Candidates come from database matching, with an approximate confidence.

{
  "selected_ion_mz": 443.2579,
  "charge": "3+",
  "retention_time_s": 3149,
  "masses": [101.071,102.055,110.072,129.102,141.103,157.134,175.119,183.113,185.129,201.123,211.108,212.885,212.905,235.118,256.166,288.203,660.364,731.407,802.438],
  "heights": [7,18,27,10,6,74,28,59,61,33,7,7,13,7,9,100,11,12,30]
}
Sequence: EVIALAAEKDLR - 0.90
Molecular formula: C58H102N16O19
Theoretical neutral mass: 1326.7507 Da
Explained intensity: 74%
Backbone bonds with an ion: 5 of 11
Measured neutral mass: 1326.752 Da
Order not shown by the fragments: E1-L5, E8-D10
Fragment annotation:
102.055,a1+
157.134,IA-CO internal
175.119,y1+
185.129,IA internal
201.123,a2+
211.108,b2-H2O+
256.166,ALA internal
288.203,y2+
660.364,y5+
731.407,y6+
802.438,y7+

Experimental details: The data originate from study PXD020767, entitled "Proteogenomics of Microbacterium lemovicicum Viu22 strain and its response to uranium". The biological material was derived from Microbacterium sp. LEw-1055. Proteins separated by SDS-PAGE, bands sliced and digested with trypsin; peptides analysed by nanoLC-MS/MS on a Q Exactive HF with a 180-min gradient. Recorded for this sample: strain: Viu22. Protein digestion was performed with trypsin. Spectra were acquired on Q Exactive HF.